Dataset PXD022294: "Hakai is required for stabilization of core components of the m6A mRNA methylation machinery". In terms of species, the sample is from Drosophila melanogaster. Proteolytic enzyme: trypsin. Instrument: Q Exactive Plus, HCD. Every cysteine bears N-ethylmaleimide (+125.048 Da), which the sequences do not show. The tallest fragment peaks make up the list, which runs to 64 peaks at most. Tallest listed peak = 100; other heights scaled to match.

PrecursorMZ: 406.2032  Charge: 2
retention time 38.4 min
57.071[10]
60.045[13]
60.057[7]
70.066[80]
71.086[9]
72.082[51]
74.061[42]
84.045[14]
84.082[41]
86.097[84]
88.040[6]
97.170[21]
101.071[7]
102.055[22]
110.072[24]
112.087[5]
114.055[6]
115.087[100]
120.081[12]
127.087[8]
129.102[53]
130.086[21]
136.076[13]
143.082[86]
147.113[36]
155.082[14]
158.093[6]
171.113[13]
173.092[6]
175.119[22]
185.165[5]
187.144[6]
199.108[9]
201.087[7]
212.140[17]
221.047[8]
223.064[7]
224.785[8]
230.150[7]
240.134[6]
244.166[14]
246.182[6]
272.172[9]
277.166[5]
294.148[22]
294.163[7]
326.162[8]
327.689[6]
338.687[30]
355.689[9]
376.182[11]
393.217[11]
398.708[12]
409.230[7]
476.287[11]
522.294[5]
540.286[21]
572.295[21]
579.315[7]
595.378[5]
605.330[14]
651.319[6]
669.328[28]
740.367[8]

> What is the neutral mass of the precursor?
Using (m/z − 1.00728) × 2, the mass is 810.392 Da.

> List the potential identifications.
AAEFVM[Oxidation]K, probability 99%

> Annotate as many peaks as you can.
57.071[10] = n/a
60.045[13] = n/a
60.057[7] = n/a
70.066[80] = n/a
71.086[9] = n/a
72.082[51] = imm(V)
74.061[42] = n/a
84.045[14] = imm(E-H2O)
84.082[41] = imm(K-NH3)
86.097[84] = n/a
88.040[6] = n/a
97.170[21] = n/a
101.071[7] = n/a
102.055[22] = imm(E)
110.072[24] = n/a
112.087[5] = n/a
114.055[6] = n/a
115.087[100] = a2
120.081[12] = imm(F)
127.087[8] = n/a
129.102[53] = y1-H2O
130.086[21] = y1-NH3
136.076[13] = n/a
143.082[86] = b2
147.113[36] = y1
155.082[14] = n/a
158.093[6] = n/a
171.113[13] = n/a
173.092[6] = n/a
175.119[22] = n/a
185.165[5] = n/a
187.144[6] = n/a
199.108[9] = n/a
201.087[7] = n/a
212.140[17] = n/a
221.047[8] = n/a
223.064[7] = n/a
224.785[8] = n/a
230.150[7] = y2-CH4SO
240.134[6] = n/a
244.166[14] = n/a
246.182[6] = n/a
272.172[9] = n/a
277.166[5] = n/a
294.148[22] = y2
294.163[7] = n/a
326.162[8] = y5-H2O++
327.689[6] = n/a
338.687[30] = n/a
355.689[9] = n/a
376.182[11] = n/a
393.217[11] = y3
398.708[12] = n/a
409.230[7] = n/a
476.287[11] = y4-CH4SO
522.294[5] = n/a
540.286[21] = y4
572.295[21] = n/a
579.315[7] = n/a
595.378[5] = n/a
605.330[14] = y5-CH4SO
651.319[6] = y5-H2O
669.328[28] = y5
740.367[8] = y6

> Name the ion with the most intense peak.
It is a2 at m/z 115.087: the first 2 residues (AA), charge 1+, minus CO.

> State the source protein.
Trafficking protein particle complex subunit 11 (gry, Q8IRE3), residues 355 to 361; number of other genes with the same peptide: 1.

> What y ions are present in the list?
y1, y2, y3, y4, y5 and y6.